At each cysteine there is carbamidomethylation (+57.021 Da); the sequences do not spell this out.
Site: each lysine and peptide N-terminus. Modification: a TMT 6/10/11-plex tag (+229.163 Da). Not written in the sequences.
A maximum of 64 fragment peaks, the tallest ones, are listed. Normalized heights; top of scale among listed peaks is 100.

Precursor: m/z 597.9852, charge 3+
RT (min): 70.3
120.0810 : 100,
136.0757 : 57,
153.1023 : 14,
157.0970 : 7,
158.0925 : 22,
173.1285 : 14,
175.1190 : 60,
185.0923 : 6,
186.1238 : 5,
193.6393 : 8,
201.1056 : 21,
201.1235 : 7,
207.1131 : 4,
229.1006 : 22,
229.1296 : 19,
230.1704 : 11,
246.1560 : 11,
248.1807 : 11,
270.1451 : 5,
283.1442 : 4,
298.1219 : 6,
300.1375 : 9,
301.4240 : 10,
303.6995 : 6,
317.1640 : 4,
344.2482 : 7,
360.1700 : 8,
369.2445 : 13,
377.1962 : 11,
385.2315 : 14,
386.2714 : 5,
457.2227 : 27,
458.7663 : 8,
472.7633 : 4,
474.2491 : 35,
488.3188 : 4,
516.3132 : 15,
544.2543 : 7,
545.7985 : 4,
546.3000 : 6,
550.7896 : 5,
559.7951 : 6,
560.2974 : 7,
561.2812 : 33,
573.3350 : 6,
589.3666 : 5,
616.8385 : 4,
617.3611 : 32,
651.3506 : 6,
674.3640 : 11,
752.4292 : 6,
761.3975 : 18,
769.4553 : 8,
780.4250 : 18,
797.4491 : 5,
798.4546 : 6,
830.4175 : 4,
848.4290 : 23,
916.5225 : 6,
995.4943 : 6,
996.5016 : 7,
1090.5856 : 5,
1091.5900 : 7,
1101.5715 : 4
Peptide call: RFTYFSSLSPMAR
Certainty: 0.99
PTMs: only the fixed ones
Chemical formula: C79[13C]4H127N20[15N]O21S
Calculated mass: 1790.9341 Da
Share of listed intensity explained: 79%
Protein: Uncharacterized protein C1orf198 homolog (Q8C3W1)
Location: 29-41
Protein's organism: Mus musculus
Measured neutral mass: 1790.934 Da
Order not fixed by the main ion series: F2-Y4
Fragment ions: 120.0810: F immonium, 136.0757: Y immonium, 157.0970: internal-SP-CO, 158.0925: y1-NH3, 173.1285: internal-SL-CO, 175.1190: y1, 185.0923: internal-SP, 193.6393: b1++, 201.1056: internal-PM-CO, 201.1235: internal-SL, 229.1006: internal-PM, 229.1296: y2-NH3, 230.1704: intact tag, 246.1560: y2, 300.1375: internal-PMA, 360.1700: y3-NH3, 377.1962: y3, 386.2714: b1, 457.2227: y4-NH3, 472.7633: b5++, 474.2491: y4, 516.3132: b2-NH3, 544.2543: y5-NH3, 550.7896: b7-H2O++, 559.7951: b7++, 560.2974: b7++ isotope, 561.2812: y5, 617.3611: b3-NH3, 674.3640: y6, 761.3975: y7, 769.4553: a4, 780.4250: b4-NH3, 797.4491: b4, 830.4175: y8-H2O, 848.4290: y8, 995.4943: y9, 996.5016: y9 isotope

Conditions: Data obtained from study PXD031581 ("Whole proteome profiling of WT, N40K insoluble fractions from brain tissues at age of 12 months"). The origin of the sample is Mus musculus. The sample: run type: fraction series; material: hippocampus; time: 12 months of age; extract: RIPA-insoluble fraction (8 M urea, 2% SDS); tmt mix: wild type and N40K transgenic; fraction: 30. Proteins were subjected to digestion with trypsin. Run on Q Exactive HF, fragmented with HCD.